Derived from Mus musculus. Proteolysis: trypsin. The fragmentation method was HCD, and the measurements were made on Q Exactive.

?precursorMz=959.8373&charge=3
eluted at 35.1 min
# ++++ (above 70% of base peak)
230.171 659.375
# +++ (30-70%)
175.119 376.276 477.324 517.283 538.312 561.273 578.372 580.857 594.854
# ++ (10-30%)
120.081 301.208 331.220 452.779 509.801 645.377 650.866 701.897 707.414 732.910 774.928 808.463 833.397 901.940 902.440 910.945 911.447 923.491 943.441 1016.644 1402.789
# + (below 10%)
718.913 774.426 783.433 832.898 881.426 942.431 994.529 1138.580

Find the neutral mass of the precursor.
(m/z − 1.00728) × 3 = 2876.490 Da.

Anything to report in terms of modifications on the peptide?
Yes, namely a TMT 6/10/11-plex tag on the N-terminus, a TMT 6/10/11-plex tag on K2, deamidation on N16 and a TMT 6/10/11-plex tag on K21.

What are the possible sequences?
[TMT6plex]-TK[TMT6plex]SENGLEFTSSGSAN[Deamidated]TETTK[TMT6plex] - confident

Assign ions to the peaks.
376.28 [y(1)], 477.32 [y(2)], 578.37 [y(3)], 707.41 [y(4)], 808.46 [y(5)], 923.49 [y(6)], 994.53 [y(7)], 1138.58 [y(9)], 901.94 [y(15)++], 331.22 [b(1)], 452.78 [b(4)++], 509.80 [b(5)++], 538.31 [b(6)++], 594.85 [b(7)++], 659.38 [b(8)++], 732.91 [b(9)++], 783.43 [b(10)++], 650.87 [b(8)-NH3++], 774.43 [b(10)-H2O++], 120.08 [immonium F], 230.17 [intact tag], 774.93 [b(10)-H2O++ isotope], 902.44 [y(15)++ isotope]

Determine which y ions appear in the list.
y1, y2, y3, y4, y5, y6, y7, y9 and y15.

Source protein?
Non-selective voltage-gated ion channel VDAC1 (Vdac1, Q60932), residues 46 to 66.

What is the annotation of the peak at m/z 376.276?
The ion observed at m/z 376.276 is y(1). It represents the last residue (K), charge 1+.

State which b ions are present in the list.
b1, b4, b5, b6, b7, b8, b9 and b10.